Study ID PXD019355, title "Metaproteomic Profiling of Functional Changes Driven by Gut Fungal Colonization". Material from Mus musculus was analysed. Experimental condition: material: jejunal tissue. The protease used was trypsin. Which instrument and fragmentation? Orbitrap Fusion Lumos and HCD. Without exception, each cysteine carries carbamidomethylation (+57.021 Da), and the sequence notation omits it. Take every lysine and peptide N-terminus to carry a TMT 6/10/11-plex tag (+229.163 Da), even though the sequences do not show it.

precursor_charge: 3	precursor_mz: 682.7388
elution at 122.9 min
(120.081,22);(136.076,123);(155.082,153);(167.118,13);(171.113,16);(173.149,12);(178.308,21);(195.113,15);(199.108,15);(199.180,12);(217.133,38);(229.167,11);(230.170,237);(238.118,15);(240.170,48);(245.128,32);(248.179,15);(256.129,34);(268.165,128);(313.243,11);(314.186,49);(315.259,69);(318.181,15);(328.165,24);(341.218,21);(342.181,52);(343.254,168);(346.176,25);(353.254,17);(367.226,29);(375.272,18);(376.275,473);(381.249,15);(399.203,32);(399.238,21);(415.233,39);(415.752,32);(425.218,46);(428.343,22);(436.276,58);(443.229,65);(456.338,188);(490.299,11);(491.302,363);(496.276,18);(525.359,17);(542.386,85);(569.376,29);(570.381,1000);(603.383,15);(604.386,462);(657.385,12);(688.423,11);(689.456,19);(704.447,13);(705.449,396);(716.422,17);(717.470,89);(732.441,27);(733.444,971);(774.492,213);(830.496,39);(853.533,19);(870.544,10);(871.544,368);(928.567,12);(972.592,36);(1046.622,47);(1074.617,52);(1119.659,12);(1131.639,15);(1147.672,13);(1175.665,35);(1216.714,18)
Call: LLNYPPFTPGILDK (prob. 0.99)
Modifications: only the fixed ones
Formula: C93[13C]8H158N18[15N]2O24
Theoretical neutral mass: 2045.1967 Da
Cleavages seen: 13 of 13
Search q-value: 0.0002
Measured neutral mass: 2045.195 Da
Stretches of unproven order: none
Peak labels: 570.38 [b3]; 733.44 [b4]; 376.28 [y1]; 604.39 [y3]; 705.45 [a4]; 871.54 [y6]; 491.30 [y2]; 230.17 [whole tag]; 774.49 [y5]; 456.34 [b2]; 343.25 [b1]; 155.08 [int(PG)]; 268.17 [int(PGI)]; 136.08 [immonium Y]; 717.47 [y4]; 542.39 [a3]; 315.26 [a1]; 443.23 [int(PPFT)]; 436.28 [y6^2]; 1074.62 [b7]; 342.18 [int(PPF)]; 1046.62 [a7]; 830.50 [b5]; 217.13 [int(PF-28)]; 972.59 [y7]; 1175.67 [b8]; 256.13 [int(TPG)]; 245.13 [int(PF)]; 346.18 [int(PFT)]; 328.17 [int(PFT-18)]; 428.34 [a2]; 120.08 [immonium F]; 853.53 [y6-18]; 496.28 [int(PGILD)]; 1216.71 [y9]; 716.42 [b4-17]; 171.11 [int(GI)]; 238.12 [int(TPG-18)]; 381.25 [int(PGIL)]; 195.11 [int(PP)]; 199.11 [int(TP)]; 167.12 [int(PP-28)]; 1147.67 [a8]; 1119.66 [y8]; 657.39 [y10^2]